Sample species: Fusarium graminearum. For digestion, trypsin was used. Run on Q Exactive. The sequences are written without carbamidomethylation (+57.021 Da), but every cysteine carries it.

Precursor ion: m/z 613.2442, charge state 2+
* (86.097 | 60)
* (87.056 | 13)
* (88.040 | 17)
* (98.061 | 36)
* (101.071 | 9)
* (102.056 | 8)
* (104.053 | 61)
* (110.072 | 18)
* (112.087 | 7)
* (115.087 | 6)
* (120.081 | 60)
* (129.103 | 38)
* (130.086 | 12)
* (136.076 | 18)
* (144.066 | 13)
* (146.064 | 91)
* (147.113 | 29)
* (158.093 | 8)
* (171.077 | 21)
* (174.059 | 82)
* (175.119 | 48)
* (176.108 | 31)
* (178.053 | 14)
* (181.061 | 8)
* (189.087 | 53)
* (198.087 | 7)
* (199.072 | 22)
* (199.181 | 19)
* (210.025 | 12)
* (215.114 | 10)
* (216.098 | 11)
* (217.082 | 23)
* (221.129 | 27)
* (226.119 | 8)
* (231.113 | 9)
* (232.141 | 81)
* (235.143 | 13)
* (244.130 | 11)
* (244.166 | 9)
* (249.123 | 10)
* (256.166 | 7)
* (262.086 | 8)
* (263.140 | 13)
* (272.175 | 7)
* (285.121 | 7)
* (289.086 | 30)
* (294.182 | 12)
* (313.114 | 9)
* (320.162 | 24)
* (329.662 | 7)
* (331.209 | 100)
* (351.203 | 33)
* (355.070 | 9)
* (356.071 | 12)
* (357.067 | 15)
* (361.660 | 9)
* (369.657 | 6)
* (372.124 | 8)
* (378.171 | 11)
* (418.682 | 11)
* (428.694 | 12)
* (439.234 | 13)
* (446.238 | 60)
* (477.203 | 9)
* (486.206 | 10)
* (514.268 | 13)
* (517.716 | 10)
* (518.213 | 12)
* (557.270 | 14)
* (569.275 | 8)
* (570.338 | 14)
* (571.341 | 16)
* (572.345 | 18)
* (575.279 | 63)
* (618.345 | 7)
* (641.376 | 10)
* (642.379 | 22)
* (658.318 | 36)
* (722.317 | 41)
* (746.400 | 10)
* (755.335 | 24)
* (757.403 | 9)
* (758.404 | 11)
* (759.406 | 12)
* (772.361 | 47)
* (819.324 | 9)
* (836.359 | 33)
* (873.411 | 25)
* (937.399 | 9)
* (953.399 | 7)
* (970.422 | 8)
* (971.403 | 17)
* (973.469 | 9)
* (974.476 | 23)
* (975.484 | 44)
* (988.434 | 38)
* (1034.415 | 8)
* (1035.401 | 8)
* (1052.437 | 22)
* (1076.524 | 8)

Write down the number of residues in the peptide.
Number of residues: 10.

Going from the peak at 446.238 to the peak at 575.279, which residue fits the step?
Delta = 129.041; match: glutamate (E) (residue mass 129.043).

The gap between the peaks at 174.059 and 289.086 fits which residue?
The gap comes to 115.027. The residue that fits is aspartate (D), residue mass 115.027.

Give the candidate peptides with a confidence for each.
[Acetyl]-MDTNM[Oxidation]EDVGR
Match confidence: 0.99
Could also be: n/a

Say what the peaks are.
331.209	y3
146.064	a1
174.059	b1
232.141	y2
575.279	y5
104.053	immonium M
446.238	y4
175.119	y1
772.361	y7-CH4SO
722.317	y6
988.434	y9-CH4SO
658.318	y6-CH4SO
836.359	y7
289.086	b2
873.411	y8-CH4SO
1052.437	y9
88.040	immonium D
557.270	y5-H2O
87.056	immonium N
518.213	y9-NH3++
418.682	y7++
215.114	y2-NH3
517.716	y9-H2O++
937.399	y8
819.324	y7-NH3
361.660	y6++
1034.415	y9-H2O
372.124	b3-H2O
102.056	immonium E
158.093	y1-NH3
1035.401	y9-NH3
329.662	y6-CH4SO++
112.087	immonium R-NH3

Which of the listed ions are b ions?
b1 and b2.

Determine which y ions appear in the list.
y1, y2, y3, y4, y5, y6, y7, y8 and y9.

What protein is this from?
Serine/threonine-protein phosphatase (FUG_LOCUS350182, A0A2H3FDA5, Gibberella zeae), residues 1 to 10.

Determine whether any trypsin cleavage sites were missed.
No missed cleavages.